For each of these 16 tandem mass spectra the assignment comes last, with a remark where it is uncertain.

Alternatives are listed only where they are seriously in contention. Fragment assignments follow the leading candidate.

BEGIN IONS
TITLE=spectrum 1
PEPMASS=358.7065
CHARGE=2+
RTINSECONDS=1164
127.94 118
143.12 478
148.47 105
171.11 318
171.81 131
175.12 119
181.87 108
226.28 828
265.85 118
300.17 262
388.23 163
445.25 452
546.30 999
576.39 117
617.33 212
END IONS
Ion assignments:
175.12	y1+ +R
388.23	y4+ +GGV
445.25	y5+ +G
546.30	y6+ +T
617.33	y7+ +A
171.11	b2+ +VA
300.17	y7-H2O++
143.12	a2+
Sequence: VATGGGVR - 95%
Modified residues: none
Intensity explained: 66%

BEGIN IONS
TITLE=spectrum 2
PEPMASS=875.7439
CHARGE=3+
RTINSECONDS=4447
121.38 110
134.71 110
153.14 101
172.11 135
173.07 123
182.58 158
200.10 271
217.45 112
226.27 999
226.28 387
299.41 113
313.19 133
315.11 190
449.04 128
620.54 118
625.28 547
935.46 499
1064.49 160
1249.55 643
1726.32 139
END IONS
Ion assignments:
935.46	y9+
1249.55	y12+ +PGC[Carbamidomethyl]
625.28	y12++
200.10	b2+ +AQ
313.19	b3+ +L
172.11	a2+
315.11	int PGC[Carbamidomethyl]
Sequence: AQLPGNC[Carbamidomethyl]PVGPDGLPGC[Carbamidomethyl]PYNTQAGGK - 60%; or another sequence or form - 40%

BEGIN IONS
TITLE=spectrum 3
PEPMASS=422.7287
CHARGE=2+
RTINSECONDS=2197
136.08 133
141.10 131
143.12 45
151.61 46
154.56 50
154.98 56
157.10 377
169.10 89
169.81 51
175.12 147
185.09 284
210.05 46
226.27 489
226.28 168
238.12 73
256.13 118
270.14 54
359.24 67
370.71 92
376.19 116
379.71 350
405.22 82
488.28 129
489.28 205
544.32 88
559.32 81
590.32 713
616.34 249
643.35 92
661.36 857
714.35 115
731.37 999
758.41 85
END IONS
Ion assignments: -
Sequence: none found

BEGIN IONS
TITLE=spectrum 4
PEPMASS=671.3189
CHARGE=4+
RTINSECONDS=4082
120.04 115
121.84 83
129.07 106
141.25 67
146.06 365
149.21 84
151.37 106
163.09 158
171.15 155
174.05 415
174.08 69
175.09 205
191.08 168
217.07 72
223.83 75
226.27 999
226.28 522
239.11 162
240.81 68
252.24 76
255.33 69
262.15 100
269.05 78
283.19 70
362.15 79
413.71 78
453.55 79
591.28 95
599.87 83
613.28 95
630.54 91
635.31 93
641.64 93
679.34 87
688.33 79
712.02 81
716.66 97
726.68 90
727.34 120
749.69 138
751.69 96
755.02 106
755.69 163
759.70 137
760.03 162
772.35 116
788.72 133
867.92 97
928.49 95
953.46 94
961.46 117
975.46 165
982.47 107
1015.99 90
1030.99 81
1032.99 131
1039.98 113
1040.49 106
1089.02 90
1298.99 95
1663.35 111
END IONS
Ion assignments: -
Sequence: none found

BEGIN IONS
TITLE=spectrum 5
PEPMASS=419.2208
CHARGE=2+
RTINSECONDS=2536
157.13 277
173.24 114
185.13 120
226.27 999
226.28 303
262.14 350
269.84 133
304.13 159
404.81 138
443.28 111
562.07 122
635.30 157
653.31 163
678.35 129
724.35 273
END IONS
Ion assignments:
262.14	y2+ +DK
653.31	y5+ +DYL
724.35	y6+ +A
185.13	b2+ +LA
635.30	y5-H2O+
157.13	a2+
Sequence: LADYLDK - 70%; or another sequence or form - 30%

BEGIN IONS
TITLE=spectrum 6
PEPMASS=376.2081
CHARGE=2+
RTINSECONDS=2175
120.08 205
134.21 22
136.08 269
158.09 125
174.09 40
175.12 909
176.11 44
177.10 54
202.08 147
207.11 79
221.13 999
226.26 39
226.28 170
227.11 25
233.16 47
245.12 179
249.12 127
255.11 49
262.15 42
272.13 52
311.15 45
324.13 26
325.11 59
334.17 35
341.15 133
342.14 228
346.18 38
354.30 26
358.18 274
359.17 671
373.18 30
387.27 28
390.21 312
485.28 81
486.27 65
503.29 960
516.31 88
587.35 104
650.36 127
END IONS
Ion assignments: -
Sequence: no reliable match

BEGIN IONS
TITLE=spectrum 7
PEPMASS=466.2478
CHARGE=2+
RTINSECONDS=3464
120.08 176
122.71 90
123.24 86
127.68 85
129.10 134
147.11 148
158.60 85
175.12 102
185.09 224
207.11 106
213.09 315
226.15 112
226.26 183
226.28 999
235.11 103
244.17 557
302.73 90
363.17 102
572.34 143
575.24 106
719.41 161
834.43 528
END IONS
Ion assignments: -
Sequence: none found

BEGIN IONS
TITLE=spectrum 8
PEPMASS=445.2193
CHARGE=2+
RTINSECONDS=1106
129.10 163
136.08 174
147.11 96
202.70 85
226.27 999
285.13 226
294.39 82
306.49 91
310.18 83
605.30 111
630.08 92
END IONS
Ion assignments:
147.11	y1+ +K
310.18	y2+ +Y
605.30	y5+ +HGT
285.13	b2+ +HF
129.10	y1-H2O+
136.08	Imm-Y
Sequence: HFHGTYK - 65%; or another sequence or form - 35%

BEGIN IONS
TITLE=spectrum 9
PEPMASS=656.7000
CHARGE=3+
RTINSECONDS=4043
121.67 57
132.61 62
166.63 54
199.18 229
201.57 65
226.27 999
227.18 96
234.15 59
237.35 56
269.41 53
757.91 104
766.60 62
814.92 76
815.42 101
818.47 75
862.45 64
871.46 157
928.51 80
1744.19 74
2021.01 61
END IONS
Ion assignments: -
Sequence: no reliable match

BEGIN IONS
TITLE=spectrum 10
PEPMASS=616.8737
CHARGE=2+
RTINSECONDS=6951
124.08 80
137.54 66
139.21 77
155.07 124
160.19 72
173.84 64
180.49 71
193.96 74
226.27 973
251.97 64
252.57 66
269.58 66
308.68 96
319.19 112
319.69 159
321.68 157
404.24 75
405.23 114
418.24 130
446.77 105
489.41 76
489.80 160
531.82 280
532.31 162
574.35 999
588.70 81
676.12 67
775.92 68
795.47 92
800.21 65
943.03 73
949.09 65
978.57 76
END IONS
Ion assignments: -
Sequence: not identified

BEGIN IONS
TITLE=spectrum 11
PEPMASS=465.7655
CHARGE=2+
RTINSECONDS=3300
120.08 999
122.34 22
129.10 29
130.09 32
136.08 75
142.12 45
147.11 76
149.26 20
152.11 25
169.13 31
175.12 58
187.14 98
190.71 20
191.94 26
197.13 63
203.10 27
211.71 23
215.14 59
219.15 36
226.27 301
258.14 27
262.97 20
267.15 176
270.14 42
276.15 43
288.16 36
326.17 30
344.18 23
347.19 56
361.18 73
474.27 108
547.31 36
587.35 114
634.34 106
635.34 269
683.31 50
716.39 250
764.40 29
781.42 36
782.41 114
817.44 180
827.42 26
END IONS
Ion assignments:
175.12	y1+ +R
361.18	y3+ +GE
474.27	y4+ +L
587.35	y5+ +L
716.39	y6+ +E
817.44	y7+ +T
215.14	b2+ +LT
344.18	b3+ +E
197.13	b2-H2O+
326.17	b3-H2O+
187.14	a2+
Sequence: LTELLGER - 98%
Modified residues: none
Intensity explained: 27%

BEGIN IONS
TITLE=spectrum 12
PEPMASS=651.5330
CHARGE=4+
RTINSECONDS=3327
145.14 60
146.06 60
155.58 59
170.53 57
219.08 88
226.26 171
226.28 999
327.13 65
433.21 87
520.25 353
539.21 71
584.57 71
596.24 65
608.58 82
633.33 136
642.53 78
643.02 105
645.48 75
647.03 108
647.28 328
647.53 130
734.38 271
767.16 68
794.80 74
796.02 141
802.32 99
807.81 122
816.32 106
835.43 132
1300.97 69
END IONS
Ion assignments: -
Sequence: unassigned

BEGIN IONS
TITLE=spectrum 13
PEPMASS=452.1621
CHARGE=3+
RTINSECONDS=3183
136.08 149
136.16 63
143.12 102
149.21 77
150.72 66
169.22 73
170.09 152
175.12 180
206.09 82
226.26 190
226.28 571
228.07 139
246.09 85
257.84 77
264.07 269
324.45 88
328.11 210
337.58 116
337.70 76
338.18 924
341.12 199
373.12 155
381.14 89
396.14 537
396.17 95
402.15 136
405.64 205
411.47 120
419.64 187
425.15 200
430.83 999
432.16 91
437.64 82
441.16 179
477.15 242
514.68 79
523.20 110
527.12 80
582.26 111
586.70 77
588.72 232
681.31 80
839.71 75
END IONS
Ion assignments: -
Sequence: no confident match

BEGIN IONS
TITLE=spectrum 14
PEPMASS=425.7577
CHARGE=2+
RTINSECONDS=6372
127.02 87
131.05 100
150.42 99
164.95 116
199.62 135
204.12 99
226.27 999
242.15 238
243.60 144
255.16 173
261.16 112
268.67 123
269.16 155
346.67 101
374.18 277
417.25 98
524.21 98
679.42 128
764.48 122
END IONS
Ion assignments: -
Sequence: none found

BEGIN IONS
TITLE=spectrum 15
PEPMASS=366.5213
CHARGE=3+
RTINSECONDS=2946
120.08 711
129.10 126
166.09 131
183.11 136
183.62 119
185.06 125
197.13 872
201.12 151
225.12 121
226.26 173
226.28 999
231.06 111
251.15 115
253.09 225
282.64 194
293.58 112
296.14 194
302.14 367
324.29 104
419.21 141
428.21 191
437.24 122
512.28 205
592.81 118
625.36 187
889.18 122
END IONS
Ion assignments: -
Sequence: no reliable match

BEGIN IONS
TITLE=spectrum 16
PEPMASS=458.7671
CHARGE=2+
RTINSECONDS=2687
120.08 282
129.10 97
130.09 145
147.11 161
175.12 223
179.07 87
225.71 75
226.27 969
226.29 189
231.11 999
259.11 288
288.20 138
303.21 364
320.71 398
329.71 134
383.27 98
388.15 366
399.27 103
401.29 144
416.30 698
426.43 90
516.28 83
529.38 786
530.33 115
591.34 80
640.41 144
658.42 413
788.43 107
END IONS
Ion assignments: -
Sequence: none found

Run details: Organisms in this study: Synechocystis sp. PCC 6803 and Chlamydomonas reinhardtii. The study identifies interaction partners of the chloroplast protein VIA1 and the thylakoid remodelling factor VIPP1, using FLAG and anti-VIPP1 co-immunoprecipitation with mass spectrometry in Chlamydomonas reinhardtii under standard and high light, in wild type and via1 backgrounds, with bead-only or untagged controls. A FLAG IP of a tagged VIA1 ortholog in Synechocystis sp. PCC 6803 tests conservation. Digitonin lysis, anti-VIPP1 (Protein A Dynabeads) or anti-FLAG M2 immunoprecipitation, SDS-PAGE, in-gel reduction, alkylation and trypsin digestion; nano-LC C18 with Orbitrap Exploris 480 FAIMS DDA or Orbitrap Astral DIA. The proteins had been digested by trypsin. MS/MS fragmentation: HCD.